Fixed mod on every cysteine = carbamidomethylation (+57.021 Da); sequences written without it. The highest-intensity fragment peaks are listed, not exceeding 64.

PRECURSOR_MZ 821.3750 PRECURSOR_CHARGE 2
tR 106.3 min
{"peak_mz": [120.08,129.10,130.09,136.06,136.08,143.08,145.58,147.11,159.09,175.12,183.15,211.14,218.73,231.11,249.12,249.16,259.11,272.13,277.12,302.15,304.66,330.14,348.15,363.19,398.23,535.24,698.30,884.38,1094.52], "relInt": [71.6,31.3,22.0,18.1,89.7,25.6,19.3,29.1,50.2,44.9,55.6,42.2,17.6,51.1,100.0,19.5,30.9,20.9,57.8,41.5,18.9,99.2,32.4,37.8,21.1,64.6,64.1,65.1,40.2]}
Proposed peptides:
#1 EFAAEPIWYGDTDK (prob. 0.99)
Modifications: none; Molecular formula: C76H104N16O25; Calculated mass: 1640.7359 Da; Error: -0.2 ppm; Share of listed intensity explained: 80%; Cleavages seen: 8 of 13; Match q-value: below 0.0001; Source protein: serine-type D-Ala-D-Ala carboxypeptidase (dacA, B4EV04); Observed mass: 1640.735 Da; Order not fixed by the main ion series: E1-F2, A4-E5, P6-I7, G10-D11, T12-D13
What each peak is:
120.08 immonium F
129.10 y1-H2O
130.09 y1-NH3
136.08 immonium Y
143.08 AA internal
147.11 y1
159.09 immonium W
183.15 PI-CO internal
211.14 PI internal
249.12 a2
259.11 b2-H2O
272.13 AAE internal
277.12 b2
330.14 b3-H2O
348.15 b3
363.19 y3
535.24 y5
698.30 y6
884.38 y7
1094.52 y9

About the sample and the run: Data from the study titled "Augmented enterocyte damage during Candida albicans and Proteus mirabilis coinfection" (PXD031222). The study's record names Candida albicans and Proteus mirabilis HI4320. Proteins were subjected to digestion with trypsin. Measured on Q Exactive HF.